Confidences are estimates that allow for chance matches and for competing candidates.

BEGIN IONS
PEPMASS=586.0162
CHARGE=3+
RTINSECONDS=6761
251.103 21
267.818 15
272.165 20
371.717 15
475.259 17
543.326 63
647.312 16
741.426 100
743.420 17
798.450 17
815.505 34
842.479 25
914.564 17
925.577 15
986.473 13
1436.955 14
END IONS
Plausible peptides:
#1 KVLVLDFVTPTPLGTR (confidence 0.90)
Calculated mass: 1755.0295 Da; Matched intensity: 66%; Protein match: Thioredoxin reductase 1, cytoplasmic (Txnrd1, Q9JMH6); Observed mass: 1755.027 Da; Residues the ladder does not order: K1-F7, P10-T11, P12-R16
Matched peaks:
y5^2: 272.165
internal VLDF: 475.259
y5: 543.326
y7: 741.426
b7: 815.505
y8: 842.479
b8: 914.564

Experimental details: Organism: Mus musculus. Proteolytic enzyme: trypsin. Mass spectrometer: Orbitrap Exploris 480. Fragmentation method: HCD.